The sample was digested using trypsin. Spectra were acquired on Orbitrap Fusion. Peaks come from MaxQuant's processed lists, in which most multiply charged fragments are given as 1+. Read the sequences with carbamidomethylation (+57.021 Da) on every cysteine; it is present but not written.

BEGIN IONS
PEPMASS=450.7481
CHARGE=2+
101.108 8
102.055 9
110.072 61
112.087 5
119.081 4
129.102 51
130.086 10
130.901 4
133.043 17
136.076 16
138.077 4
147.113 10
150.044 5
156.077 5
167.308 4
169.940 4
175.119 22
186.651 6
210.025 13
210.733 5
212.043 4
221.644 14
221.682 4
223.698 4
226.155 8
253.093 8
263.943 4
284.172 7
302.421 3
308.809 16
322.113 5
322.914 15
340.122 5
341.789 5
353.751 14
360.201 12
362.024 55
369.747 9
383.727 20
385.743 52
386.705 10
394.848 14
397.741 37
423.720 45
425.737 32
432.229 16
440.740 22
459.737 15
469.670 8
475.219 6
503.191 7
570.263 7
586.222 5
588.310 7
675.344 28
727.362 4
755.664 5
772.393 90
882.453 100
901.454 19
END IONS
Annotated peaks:
175.119,y1
360.201,y3
475.219,y4
588.310,y5
675.344,y6
772.393,y7
386.705,y7++
226.155,b2
101.108,a1
112.087,imm(R-NH3)
ID: KPSIDNAR 0.99
Modifications: none
Molecular formula: C37H65N13O13
Calculated monoisotopic mass: 899.4825 Da
Precursor error: -0.9 ppm
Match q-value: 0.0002
Neutral mass: 899.482 Da